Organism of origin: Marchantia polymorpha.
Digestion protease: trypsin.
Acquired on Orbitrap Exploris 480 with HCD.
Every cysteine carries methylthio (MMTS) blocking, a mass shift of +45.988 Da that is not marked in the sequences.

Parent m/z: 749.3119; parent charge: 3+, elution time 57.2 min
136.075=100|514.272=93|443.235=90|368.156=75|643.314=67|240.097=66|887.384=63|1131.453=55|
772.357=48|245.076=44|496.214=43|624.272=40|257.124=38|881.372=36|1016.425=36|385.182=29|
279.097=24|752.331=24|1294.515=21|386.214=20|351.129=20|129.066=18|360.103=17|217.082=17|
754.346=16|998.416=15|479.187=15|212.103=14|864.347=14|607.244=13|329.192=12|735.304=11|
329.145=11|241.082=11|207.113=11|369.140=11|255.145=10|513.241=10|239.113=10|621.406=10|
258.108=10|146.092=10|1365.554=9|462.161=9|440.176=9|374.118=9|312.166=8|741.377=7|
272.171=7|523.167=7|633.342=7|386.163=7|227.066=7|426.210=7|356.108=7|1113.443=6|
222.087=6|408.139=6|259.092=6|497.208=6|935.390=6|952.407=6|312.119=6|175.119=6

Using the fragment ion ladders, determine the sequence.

Precursor record: m/z 749.3119 | charge 3+ | neutral mass 2244.914 Da.

From a start of water plus a proton (19.018), the y ions read from the C-terminal end:
y1 175.119: +156.101 = R
y2 272.171: +97.052 = P
y3 329.192: +57.021 = G
y4 386.214: +57.022 = G
y5 443.235: +57.021 = G
y6 514.272: +71.037 = A
y7 643.314: +129.042 = E
y8 772.357: +129.043 = E
y9 887.384: +115.027 = D
y10 1016.425: +129.041 = E
y11 1131.453: +115.028 = D
y12 1294.515: +163.062 = Y
y13 1365.554: +71.039 = A
From the end of the y ladder to the whole peptide (MH+): 880.37 = an unresolved gap

b ions read from the N-terminal end; the starting point is a proton (1.007):
b? 240.097: +239.090 = an unresolved gap
b? 368.156: +128.059 = Q
b? 496.214: +128.058 = Q
b? 624.272: +128.058 = Q
b? 752.331: +128.059 = Q
b? 881.372: +129.041 = E
b? 952.407: +71.035 = A

Combined: {239.090}QQQQEAYDEDEEAGGGPR. These steps give only the mass of each gap.

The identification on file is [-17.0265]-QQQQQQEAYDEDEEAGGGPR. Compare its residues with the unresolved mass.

239.090 = [-17.0265]-QQ (calculated 239.091)
Total: 2244.916 Da calculated, 2244.914 Da from the precursor.

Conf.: confident
Assigned peaks:
129.07  int AG
136.08  imm. Y
175.12  y1
212.10  a2
217.08  int DE-28
222.09  b2-18
227.07  int DE-18
240.10  b2
241.08  int EE-18
245.08  int DE
255.15  y2-17
257.12  int QQ
258.11  int QE
259.09  int EE
272.17  y2
279.10  int YD
312.17  y3-17
329.15  int QEA
329.19  y3
351.13  b3-17
356.11  int EDE-18
360.10  int DED
368.16  b3
374.12  int EDE
385.18  int QQQ
386.16  int QQE
386.21  y4
408.14  int YDE
426.21  y5-17
443.24  y5
479.19  b4-17
496.21  b4
513.24  int QQQQ
514.27  y6
523.17  int YDED
607.24  b5-17
624.27  b5
643.31  y7
735.30  b6-17
752.33  b6
754.35  y8-18
772.36  y8
864.35  b7-17
881.37  b7
887.38  y9
935.39  b8-17
952.41  b8
998.42  y10-18
1016.43  y10
1113.44  y11-18
1131.45  y11
1294.52  y12
1365.55  y13